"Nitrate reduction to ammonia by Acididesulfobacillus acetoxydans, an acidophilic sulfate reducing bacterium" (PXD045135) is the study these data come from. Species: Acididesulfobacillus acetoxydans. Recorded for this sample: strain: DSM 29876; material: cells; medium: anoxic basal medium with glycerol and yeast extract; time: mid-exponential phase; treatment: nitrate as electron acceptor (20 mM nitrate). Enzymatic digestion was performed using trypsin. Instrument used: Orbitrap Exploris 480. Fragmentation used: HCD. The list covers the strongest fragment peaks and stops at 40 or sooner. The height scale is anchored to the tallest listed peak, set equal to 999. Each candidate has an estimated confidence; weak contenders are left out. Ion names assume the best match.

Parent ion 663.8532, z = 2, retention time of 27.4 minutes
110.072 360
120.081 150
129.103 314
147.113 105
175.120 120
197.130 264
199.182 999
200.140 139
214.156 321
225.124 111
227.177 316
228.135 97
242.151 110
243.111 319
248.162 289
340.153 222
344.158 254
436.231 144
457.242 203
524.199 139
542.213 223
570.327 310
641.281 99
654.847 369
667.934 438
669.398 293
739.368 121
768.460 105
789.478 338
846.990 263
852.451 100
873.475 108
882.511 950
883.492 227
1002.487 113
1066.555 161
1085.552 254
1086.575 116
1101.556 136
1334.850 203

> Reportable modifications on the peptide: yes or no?
Nope.

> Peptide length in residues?
The peptide has 12 residues.

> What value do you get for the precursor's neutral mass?
1325.692 Da. Working: subtract the proton mass 1.00728 from the m/z, then multiply by 2.

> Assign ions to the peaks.
imm(H) = 110.072, LL-CO internal = 199.182, a2 = 214.156, b2-NH3 = 225.124, LL internal = 227.177, b2 = 242.151, y2 = 243.111, b3-NH3 = 340.153, y3 = 344.158, y4 = 457.242, b5-NH3 = 542.213, y5 = 570.327, b6-NH3 = 641.281, p-H2O²⁺ = 654.847, y6 = 669.398, b7-H2O = 739.368, y7 = 768.460, b8-H2O = 852.451, y8 = 883.492, y10 = 1085.552

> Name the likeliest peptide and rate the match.
QLDSDVVLLTHS, probability 0.99

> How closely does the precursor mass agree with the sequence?
Compared with the calculated m/z (663.8486), the error amounts to +6.9 ppm.

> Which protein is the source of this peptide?
S-adenosyl-L-methionine-dependent methyltransferase (DEACI_2914, A0A8S0XZ05), residues 289 to 300.

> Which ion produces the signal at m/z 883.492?
You are looking at y8 at m/z 883.492, which corresponds to the last 8 residues (DVVLLTHS), charge 1+.